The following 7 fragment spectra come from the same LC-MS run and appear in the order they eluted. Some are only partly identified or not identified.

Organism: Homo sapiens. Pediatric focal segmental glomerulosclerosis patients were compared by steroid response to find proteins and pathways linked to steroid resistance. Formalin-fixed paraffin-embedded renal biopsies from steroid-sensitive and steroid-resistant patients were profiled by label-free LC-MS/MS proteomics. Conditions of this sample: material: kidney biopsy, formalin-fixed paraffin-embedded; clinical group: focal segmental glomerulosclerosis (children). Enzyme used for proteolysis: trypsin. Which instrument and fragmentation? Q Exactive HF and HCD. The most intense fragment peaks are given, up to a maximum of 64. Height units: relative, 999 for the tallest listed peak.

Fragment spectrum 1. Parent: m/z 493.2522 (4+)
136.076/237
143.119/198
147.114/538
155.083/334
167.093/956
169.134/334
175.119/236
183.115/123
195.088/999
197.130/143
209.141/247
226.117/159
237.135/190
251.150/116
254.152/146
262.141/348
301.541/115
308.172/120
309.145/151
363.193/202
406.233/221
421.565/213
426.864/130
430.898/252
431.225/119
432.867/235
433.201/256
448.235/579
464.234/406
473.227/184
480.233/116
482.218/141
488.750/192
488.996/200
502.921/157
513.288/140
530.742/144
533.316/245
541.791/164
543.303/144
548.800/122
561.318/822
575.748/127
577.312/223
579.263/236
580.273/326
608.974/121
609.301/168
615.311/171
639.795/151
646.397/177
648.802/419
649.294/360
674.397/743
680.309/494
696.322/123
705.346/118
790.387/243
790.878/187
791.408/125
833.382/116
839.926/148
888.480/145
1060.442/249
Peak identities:
  147.114 y1+ +K
  262.141 y2+ +D
  363.193 y3+ +T
  464.234 y4+ +T
  579.263 y5+ +D
  680.309 y6+ +T
  473.227 y8++ +AH(+57.02)
  1060.442 y9+ +D
  580.273 y10++ +V
  648.802 y11++ +H
  432.867 y11+++
  705.346 y12++ +L
  790.387 y14++ +GL
  839.926 y15++ +V
  195.088 b2+ +HG
  448.235 b5+ +PVG
  561.318 b6+ +L
  674.397 b7+ +L
  406.233 b8++ +H
  513.288 b10++ +VD
  548.800 b11++ +A
  430.898 b12+++ +H(+57.02)
  502.921 b14+++ +TD
  639.795 y11-H2O++
  696.322 y12-H2O++
  543.303 b6-H2O+
  167.093 a2+
  488.750 parent-H2O++++
  488.996 parent-NH3++++
  155.083 GP internal
  169.134 PV-CO internal
  197.130 PV internal
  209.141 HV-CO internal
  237.135 HV internal
  251.150 LH internal
  254.152 GPV internal
  433.201 y11+++ iso1
Top hit: HGPVGLLHVDAH(+57.02)TDTTDK
Confidence: 65%
Close rivals: HGPVGLLHVD(+57.02)AHTDTTDK - 5%; anything else - 30%
Precursor neutral mass: 1968.980 Da

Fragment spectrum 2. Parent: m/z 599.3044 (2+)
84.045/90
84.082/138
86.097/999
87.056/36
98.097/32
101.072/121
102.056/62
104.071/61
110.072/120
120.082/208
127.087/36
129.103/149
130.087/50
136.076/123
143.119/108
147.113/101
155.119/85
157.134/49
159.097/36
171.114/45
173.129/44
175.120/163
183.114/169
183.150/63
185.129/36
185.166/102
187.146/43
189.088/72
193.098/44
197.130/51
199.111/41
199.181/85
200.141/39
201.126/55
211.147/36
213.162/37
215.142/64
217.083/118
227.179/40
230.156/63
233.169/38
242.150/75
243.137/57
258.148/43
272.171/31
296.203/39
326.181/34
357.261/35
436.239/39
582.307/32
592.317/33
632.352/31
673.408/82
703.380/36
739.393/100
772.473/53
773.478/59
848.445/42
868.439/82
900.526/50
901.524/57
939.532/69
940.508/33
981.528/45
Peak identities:
  175.120 y1+ +R
  592.317 y4+ +K(+27.99)FN
  739.393 y5+ +F
  868.439 y6+ +E
  981.528 y7+ +L
  217.083 b2+ +SE
  189.088 a2+
  84.045 immonium E-H2O
  86.097 immonium L/I
  87.056 immonium N
  102.056 immonium E
  120.082 immonium F
Top hit: SELEFK(+27.99)FNR
Confidence: 70%
Close rivals: anything else - 30%
Precursor neutral mass: 1196.594 Da

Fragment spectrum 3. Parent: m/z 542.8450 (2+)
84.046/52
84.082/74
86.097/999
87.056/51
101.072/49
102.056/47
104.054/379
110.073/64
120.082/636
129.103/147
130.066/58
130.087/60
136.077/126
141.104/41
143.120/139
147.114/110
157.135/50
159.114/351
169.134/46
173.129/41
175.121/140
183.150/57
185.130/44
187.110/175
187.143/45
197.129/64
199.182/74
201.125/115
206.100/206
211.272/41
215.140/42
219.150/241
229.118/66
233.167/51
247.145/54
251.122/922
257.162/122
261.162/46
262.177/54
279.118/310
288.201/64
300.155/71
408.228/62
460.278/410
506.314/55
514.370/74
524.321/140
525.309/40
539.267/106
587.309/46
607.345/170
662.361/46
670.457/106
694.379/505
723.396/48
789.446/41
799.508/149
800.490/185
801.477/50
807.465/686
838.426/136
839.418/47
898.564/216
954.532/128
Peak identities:
  175.121 y1+ +R
  288.201 y2+ +L
  514.370 y4+ +LI
  670.457 y5+ +K(+27.99)
  799.508 y6+ +E
  898.564 y7+ +V
  187.110 b2+ +SV
  159.114 a2+
  86.097 immonium L/I
  102.056 immonium E
Top hit: SVVEK(+27.99)LILR
Confidence: 75%
Close rivals: anything else - 25%
Precursor neutral mass: 1083.675 Da

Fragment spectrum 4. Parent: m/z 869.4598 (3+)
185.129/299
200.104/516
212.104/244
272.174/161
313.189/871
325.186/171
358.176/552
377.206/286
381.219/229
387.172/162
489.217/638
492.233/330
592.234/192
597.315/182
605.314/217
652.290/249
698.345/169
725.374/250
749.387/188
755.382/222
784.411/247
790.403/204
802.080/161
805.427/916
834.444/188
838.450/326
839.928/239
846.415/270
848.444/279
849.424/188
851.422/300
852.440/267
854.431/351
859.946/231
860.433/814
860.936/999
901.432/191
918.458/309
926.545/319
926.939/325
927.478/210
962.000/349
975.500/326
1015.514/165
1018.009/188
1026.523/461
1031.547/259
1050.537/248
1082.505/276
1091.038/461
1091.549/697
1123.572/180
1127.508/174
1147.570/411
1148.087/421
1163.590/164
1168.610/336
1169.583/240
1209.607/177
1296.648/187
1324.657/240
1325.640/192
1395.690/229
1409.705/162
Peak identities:
  377.206 y3+ +TEK
  492.233 y4+ +D
  605.314 y5+ +I
  790.403 y7+ +NA
  918.458 y8+ +Q
  1031.547 y9+ +I
  1168.610 y10+ +H
  1296.648 y11+ +Q
  784.411 y14++ +ASI
  848.444 y15++ +Q
  962.000 y17++ +AK(+27.99)
  1026.523 y18++ +E
  1091.038 y19++ +E
  1147.570 y20++ +L
  185.129 b2+ +LA
  313.189 b3+ +Q
  755.382 b7+
  901.432 y8-NH3+
  839.928 y15-NH3++
  1018.009 y18-NH3++
  1091.549 y19++ iso1
Top hit: LAQLEEAK(+27.99)QASIQHIQNAIDTEK
Confidence: 90%
Calculated mass: 2605.3348 Da; Matched intensity: 35%; Source protein: ATP synthase peripheral stalk subunit b, mitochondrial (ATP5PB, P24539); Precursor neutral mass: 2605.358 Da

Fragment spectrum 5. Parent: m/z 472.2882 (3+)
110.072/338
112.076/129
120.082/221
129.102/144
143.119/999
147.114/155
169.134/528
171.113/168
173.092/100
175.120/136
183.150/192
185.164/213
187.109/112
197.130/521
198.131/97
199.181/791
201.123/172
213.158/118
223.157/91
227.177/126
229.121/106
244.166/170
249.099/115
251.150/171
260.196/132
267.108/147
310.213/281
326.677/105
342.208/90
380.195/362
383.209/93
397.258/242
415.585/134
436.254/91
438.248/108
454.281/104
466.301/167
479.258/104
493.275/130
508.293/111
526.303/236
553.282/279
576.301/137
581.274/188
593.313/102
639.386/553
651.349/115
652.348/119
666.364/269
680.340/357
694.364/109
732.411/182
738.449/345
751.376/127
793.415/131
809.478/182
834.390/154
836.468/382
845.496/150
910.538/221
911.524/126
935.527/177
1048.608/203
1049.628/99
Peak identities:
  147.114 y1+ +K
  244.166 y2+ +P
  438.248 y3+ +H(+57.02)
  553.282 y4+ +D
  666.364 y5+ +L
  836.468 y7+ +GL
  935.527 y8+ +V
  1048.608 y9+ +L
  415.585 y11+++ +PV
  171.113 b2+ +GI
  129.102 y1-H2O+
  143.119 a2+
  310.213 IPV internal
  466.301 PVLVG internal
  110.072 immonium H
Top hit: GIPVLVGLLDH(+57.02)PK
Confidence: 75%
Close rivals: anything else - 25%
Precursor neutral mass: 1413.843 Da

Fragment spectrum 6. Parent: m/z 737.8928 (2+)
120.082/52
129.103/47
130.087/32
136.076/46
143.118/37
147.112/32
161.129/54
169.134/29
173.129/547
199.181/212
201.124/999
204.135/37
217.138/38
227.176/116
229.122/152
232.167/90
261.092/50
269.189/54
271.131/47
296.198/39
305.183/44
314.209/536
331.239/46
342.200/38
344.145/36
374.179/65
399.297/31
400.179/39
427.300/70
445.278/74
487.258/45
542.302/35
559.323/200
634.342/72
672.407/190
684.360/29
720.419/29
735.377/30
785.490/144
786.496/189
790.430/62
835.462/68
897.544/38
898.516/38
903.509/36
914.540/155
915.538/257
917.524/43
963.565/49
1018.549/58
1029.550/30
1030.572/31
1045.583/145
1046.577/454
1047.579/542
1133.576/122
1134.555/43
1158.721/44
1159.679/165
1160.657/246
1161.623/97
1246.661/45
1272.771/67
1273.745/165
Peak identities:
  147.112 y1+ +K
  204.135 y2+ +G
  305.183 y3+ +T
  634.342 y6+ +SEL
  790.430 y7+ +K(+27.99)
  903.509 y8+ +L
  1018.549 y9+ +D
  1133.576 y10+ +D
  1246.661 y11+ +L
  229.122 b2+ +DL
  342.200 b3+ +L
  129.103 y1-H2O+
  130.087 y1-NH3+
  201.124 a2+
  314.209 a3+
  344.145 LDD internal
Top hit: DLLDDLK(+27.99)SELTGK
Confidence: 75%
Close rivals: anything else - 25%
Precursor neutral mass: 1473.771 Da

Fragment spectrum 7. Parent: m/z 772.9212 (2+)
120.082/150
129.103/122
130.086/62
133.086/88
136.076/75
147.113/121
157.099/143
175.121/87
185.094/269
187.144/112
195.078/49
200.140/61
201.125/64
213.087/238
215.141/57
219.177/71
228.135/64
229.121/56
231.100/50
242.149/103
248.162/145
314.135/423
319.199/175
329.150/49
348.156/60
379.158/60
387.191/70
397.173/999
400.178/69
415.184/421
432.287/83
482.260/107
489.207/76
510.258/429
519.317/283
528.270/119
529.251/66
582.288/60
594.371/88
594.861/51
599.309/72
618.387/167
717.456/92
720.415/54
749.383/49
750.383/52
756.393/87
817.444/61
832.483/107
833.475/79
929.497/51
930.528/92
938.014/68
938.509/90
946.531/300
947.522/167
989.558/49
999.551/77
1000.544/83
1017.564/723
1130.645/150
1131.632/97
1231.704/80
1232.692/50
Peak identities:
  147.113 y1+ +K
  248.162 y2+ +T
  319.199 y3+ +A
  432.287 y4+ +L
  519.317 y5+ +S
  618.387 y6+ +V
  717.456 y7+ +V
  832.483 y8+ +D
  946.531 y9+ +N
  1017.564 y10+ +A
  1130.645 y11+ +I
  1231.704 y12+ +T
  185.094 b2+ +(+27.99)-GV
  314.135 b3+ +E
  415.184 b4+ +T
  528.270 b5+ +I
  599.309 b6+ +A
  129.103 y1-H2O+
  130.086 y1-NH3+
  929.497 y9-NH3+
  999.551 y10-H2O+
  1000.544 y10-NH3+
  397.173 b4-H2O+
  510.258 b5-H2O+
  157.099 a2+
  387.191 a4+
  187.144 TI-CO internal
  201.125 SL internal
  213.087 ET-H2O internal
  215.141 TI internal
  229.121 VE internal
  231.100 ET internal
  329.150 NDV internal
Top hit: (+27.99)-GVETIANDVVSLATK
Confidence: 90%
Calculated mass: 1543.8094 Da; Matched intensity: 73%; Source protein: Dihydrolipoyllysine-residue acetyltransferase component of pyruvate dehydrogenase complex, mitochondrial (DLAT, P10515); Precursor neutral mass: 1543.828 Da